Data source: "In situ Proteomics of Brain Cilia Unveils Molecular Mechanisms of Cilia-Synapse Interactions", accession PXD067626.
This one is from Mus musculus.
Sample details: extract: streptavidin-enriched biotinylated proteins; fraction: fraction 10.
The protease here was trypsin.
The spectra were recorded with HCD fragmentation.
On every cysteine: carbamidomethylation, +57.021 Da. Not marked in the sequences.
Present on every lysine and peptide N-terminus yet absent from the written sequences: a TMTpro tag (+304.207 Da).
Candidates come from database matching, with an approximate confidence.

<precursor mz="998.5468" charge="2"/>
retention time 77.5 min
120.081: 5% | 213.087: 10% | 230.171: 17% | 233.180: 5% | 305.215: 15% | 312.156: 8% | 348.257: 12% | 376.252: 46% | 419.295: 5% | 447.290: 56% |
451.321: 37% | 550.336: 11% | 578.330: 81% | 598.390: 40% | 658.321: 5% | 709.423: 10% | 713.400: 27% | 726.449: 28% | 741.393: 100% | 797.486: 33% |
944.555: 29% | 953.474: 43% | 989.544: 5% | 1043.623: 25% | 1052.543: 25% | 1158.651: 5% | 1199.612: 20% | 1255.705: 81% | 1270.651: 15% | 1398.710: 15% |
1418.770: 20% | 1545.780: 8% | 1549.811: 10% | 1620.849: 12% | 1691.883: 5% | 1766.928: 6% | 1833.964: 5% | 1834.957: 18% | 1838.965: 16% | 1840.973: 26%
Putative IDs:
#1 AAMYPDVFAQFK [0.99]
Molecular formula: C82[13C]14H144N16[15N]4O23S; Calculated monoisotopic mass: 1995.0785 Da; Bonds covered: 11 of 11; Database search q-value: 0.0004; Order not fixed by the main ion series: none
Labelled peaks:
120.081 → imm(F)
213.087 → PD internal
305.215 → cleaved tag
312.156 → PDV internal
348.257 → a1
376.252 → b1
419.295 → a2
447.290 → b2
451.321 → y1
550.336 → a3
578.330 → b3
598.390 → y2
658.321 → PDVFAQ internal
709.423 → y3-NH3
713.400 → a4
726.449 → y3
741.393 → b4
797.486 → y4
944.555 → y5
953.474 → b6
989.544 → p-H2O++
1043.623 → y6
1052.543 → b7
1158.651 → y7
1199.612 → b8
1255.705 → y8
1270.651 → b9
1398.710 → b10
1418.770 → y9
1545.780 → b11
1549.811 → y10
1620.849 → y11